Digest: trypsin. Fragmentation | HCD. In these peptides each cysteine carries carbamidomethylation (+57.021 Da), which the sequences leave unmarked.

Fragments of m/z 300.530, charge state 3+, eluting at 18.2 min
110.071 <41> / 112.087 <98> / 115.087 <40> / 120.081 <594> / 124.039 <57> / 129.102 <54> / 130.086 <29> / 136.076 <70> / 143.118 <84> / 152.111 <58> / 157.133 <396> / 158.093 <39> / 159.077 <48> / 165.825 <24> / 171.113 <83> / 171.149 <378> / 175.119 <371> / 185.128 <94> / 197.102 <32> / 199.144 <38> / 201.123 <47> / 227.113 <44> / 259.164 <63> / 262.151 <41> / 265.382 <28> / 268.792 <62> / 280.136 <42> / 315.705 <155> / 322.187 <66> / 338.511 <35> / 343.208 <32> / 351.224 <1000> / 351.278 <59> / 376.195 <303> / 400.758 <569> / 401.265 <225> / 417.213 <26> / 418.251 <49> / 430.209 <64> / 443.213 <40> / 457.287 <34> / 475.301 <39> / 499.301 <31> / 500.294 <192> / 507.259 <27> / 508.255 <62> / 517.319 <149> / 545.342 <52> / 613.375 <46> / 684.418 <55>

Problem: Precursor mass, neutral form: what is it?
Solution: (m/z − 1.00728) × 3 = 898.568 Da.

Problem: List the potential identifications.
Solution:
1. VVAIVSRR (prob. 99%)

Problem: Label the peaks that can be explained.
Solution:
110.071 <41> [?] / 112.087 <98> [R-NH3 immonium] / 115.087 <40> [?] / 120.081 <594> [?] / 124.039 <57> [?] / 129.102 <54> [?] / 130.086 <29> [?] / 136.076 <70> [?] / 143.118 <84> [internal-VA-CO] / 152.111 <58> [?] / 157.133 <396> [internal-AI-CO] / 158.093 <39> [y1-NH3] / 159.077 <48> [?] / 165.825 <24> [?] / 171.113 <83> [internal-VA] / 171.149 <378> [a2] / 175.119 <371> [y1] / 185.128 <94> [internal-AI] / 197.102 <32> [?] / 199.144 <38> [b2] / 201.123 <47> [?] / 227.113 <44> [?] / 259.164 <63> [y4++] / 262.151 <41> [?] / 265.382 <28> [?] / 268.792 <62> [?] / 280.136 <42> [?] / 315.705 <155> [y5++] / 322.187 <66> [?] / 338.511 <35> [?] / 343.208 <32> [internal-VSR] / 351.224 <1000> [y6++] / 351.278 <59> [?] / 376.195 <303> [?] / 400.758 <569> [y7++] / 401.265 <225> [?] / 417.213 <26> [?] / 418.251 <49> [y3] / 430.209 <64> [?] / 443.213 <40> [?] / 457.287 <34> [?] / 475.301 <39> [?] / 499.301 <31> [?] / 500.294 <192> [y4-NH3] / 507.259 <27> [?] / 508.255 <62> [?] / 517.319 <149> [y4] / 545.342 <52> [?] / 613.375 <46> [y5-NH3] / 684.418 <55> [y6-NH3]

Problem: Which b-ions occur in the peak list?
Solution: b2.